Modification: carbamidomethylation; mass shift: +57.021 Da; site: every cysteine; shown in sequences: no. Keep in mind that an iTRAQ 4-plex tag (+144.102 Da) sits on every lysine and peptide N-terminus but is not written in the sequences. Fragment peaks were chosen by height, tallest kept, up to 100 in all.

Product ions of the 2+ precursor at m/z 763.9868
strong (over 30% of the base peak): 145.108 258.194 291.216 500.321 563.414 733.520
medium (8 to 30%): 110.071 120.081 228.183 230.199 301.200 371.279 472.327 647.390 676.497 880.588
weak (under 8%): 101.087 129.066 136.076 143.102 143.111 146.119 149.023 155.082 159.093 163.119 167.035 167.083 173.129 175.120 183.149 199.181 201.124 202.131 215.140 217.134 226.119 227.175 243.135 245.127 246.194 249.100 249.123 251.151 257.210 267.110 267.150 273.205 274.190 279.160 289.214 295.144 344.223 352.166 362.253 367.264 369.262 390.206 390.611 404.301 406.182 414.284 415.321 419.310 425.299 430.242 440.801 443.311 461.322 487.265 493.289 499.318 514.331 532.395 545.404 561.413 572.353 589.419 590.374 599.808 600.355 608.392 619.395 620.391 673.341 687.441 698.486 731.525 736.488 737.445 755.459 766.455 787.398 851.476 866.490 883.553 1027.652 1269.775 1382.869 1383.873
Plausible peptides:
  ILEFFGLKK, probability 99%
Modifications: only the fixed ones | Chemical formula: C67[13C]9H123N14[15N]3O15 | Calculated mass: 1525.9598 Da | Intensity explained: 66% | Cleavages seen: 8 of 8 | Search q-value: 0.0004 | From protein: Protein disulfide-isomerase (P4HB, P07237) | Species: Homo sapiens | Neutral mass: 1525.959 Da | Order taken from the database: none
Ions assigned: 291.216 = y1+ +K; 563.414 = y2+ +K; 676.497 = y3+ +L; 733.520 = y4+ +G; 367.264 = y4++; 880.588 = y5+ +F; 440.801 = y5++; 1027.652 = y6+ +F; 514.331 = y6++; 1269.775 = y8+ +LE; 258.194 = b1+ +I; 371.279 = b2+ +L; 500.321 = b3+ +E; 647.390 = b4+ +F; 851.476 = b6+ +FG; 273.205 = y1-H2O+; 274.190 = y1-NH3+; 545.404 = y2-H2O+; 230.199 = a1+; 472.327 = a3+; 619.395 = a4+; 215.140 = internal LE-CO; 243.135 = internal LE; 267.150 = internal FF-CO; 295.144 = internal FF; 352.166 = internal FFG; 390.206 = internal LEF; 443.311 = internal GLK; 120.081 = imm F; 145.108 = tag ion

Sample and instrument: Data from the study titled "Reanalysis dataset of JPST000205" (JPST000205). Taxon: Homo sapiens. Sample details: strain: HCT116; material: cells; health: colorectal cancer; itraq mix: metastatic clone (116, 117) vs non-metastatic parent clone (114, 115). The proteins underwent trypsin digestion. The instrument was LTQ Orbitrap Velos.